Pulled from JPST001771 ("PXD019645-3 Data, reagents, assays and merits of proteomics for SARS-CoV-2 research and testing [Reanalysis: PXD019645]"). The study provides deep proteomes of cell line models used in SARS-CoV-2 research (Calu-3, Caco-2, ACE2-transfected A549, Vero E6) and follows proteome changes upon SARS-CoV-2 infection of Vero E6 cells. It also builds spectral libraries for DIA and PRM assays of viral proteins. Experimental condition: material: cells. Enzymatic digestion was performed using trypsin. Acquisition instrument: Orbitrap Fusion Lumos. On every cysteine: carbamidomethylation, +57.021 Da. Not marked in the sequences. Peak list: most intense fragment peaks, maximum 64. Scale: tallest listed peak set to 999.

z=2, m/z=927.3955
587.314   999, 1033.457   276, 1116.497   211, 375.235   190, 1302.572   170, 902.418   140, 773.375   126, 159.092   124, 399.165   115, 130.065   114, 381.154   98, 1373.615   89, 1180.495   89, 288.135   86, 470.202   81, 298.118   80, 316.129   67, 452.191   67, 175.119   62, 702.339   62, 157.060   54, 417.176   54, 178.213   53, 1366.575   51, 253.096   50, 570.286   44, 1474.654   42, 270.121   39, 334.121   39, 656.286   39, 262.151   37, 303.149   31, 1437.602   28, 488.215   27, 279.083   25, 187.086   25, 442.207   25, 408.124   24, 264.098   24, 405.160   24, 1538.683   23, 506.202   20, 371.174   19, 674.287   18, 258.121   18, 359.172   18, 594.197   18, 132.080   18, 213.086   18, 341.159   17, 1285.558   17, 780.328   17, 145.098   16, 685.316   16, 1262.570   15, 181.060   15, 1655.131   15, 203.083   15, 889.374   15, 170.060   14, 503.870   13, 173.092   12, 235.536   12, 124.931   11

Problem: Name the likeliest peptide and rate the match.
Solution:
- EWTAWM[Oxidation]MEADPDLSR - 98%

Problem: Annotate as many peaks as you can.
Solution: TA-CO internal = 145.098, Imm-W = 159.092, TA internal = 173.092, y1 = 175.119, DP internal = 213.086, AW internal = 258.121, y2 = 262.151, M[Oxidation]M internal = 279.083, a2 = 288.135, b2-H2O = 298.118, b2 = 316.129, WM[Oxidation] internal = 334.121, WTA-H2O internal = 341.159, WTA internal = 359.172, y3 = 375.235, b3-H2O = 399.165, AWM[Oxidation] internal = 405.160, M[Oxidation]ME internal = 408.124, b3 = 417.176, b4-H2O = 470.202, b4 = 488.215, TAWM[Oxidation] internal = 506.202, y5-NH3 = 570.286, y5 = 587.314, b5-H2O = 656.286, b5 = 674.287, y6-NH3 = 685.316, y6 = 702.339, y7 = 773.375, y8 = 902.418, y9 = 1033.457, y10-CH4SO = 1116.497, y10 = 1180.495, y11-CH4SO = 1302.572, y11 = 1366.575, y12-CH4SO = 1373.615, y12 = 1437.602, y13-CH4SO = 1474.654